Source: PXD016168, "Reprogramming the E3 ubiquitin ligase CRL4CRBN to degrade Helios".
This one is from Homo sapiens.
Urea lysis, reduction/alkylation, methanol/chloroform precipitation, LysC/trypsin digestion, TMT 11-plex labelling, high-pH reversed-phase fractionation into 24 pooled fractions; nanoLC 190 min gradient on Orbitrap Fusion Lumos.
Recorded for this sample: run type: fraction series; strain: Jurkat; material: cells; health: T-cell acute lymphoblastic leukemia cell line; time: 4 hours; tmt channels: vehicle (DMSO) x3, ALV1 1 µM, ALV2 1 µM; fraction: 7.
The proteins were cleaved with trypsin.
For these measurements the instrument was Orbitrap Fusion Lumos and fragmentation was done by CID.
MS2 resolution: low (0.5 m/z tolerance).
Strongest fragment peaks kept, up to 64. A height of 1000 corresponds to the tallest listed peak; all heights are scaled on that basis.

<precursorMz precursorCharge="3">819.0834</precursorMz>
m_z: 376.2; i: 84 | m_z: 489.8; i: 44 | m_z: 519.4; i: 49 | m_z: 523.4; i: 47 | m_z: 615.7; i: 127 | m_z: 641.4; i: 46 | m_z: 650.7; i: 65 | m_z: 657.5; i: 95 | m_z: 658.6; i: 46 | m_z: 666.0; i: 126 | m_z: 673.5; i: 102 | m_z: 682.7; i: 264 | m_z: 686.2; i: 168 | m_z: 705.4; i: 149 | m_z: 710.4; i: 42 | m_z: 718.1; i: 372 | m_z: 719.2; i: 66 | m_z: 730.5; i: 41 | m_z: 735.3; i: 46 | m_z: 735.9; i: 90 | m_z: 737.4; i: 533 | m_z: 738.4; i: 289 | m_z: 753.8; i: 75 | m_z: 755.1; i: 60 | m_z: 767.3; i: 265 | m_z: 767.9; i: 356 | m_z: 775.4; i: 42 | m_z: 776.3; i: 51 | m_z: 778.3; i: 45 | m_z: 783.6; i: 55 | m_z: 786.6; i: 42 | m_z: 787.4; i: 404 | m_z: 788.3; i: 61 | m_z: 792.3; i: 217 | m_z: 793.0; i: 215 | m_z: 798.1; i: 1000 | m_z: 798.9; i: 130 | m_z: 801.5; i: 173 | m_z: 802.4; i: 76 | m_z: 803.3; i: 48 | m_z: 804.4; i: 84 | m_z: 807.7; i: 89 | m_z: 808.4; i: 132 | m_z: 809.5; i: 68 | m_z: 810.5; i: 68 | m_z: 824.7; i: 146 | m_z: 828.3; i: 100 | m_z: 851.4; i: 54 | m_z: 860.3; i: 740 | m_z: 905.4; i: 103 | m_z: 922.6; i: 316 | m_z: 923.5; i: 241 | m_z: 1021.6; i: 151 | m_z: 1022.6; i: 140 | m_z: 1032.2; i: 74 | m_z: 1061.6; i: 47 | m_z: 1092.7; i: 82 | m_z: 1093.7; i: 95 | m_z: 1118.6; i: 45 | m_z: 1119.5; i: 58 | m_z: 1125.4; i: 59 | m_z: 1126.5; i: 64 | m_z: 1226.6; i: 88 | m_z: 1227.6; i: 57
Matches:
* (+229.16)-M(+15.99)TSGSWTETHAVNAPTYK(+229.16) | 99%
Modifications: a TMT 6/10/11-plex tag on the N-terminus, oxidation on M1 and a TMT 6/10/11-plex tag on K18; Calculated mass: 2454.2255 Da; Bond coverage: 9 of 17; Source protein: Receptor-type tyrosine-protein phosphatase kappa (PTPRK, Q15262); Protein positions: 332-349; Protein's organism: Homo sapiens; Precursor neutral mass: 2454.228 Da; Order taken from the database: M1-T7, P15-Y17
Labelled peaks: 376.2 y1; 615.7 y9^2+; 666.0 y10^2+; 673.5 b10-18^2+; 682.7 b10^2+; 718.1 b11^2+; 730.5 y11^2+; 737.4 y4; 738.4 y4 isotope; 767.3 b12^2+; 808.4 y5; 809.5 y5 isotope; 824.7 b13^2+; 860.3 b14^2+; 905.4 y6-17; 922.6 y6; 1021.6 y7; 1092.7 y8; 1125.4 b8; 1226.6 b9; 1227.6 b9 isotope